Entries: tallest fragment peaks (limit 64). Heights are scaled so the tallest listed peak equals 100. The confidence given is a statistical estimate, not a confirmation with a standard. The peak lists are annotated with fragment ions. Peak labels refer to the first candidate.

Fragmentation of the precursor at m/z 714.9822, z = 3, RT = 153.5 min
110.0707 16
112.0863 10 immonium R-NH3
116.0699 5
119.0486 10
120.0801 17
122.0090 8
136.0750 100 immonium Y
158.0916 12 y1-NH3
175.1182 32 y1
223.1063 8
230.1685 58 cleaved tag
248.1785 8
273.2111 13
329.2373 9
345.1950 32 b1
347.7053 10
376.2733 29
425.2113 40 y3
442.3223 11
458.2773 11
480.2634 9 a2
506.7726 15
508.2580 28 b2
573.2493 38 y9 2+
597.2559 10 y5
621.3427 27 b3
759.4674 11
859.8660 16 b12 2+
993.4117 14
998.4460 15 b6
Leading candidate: (tmt)-DYLLC(mmts)DYNRDGDSYR
Certainty: 99%
Also possible: none
PTMs: a TMT 6/10/11-plex tag on the N-terminus and methylthio (MMTS) blocking on C5; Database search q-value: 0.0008; Order not fixed by the main ion series: L4-D6, Y7-D10, G11-D12, S13-Y14

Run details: The study's record names Mus musculus and Rattus norvegicus. Proteolysis: trypsin. Source instrument: Q Exactive HF.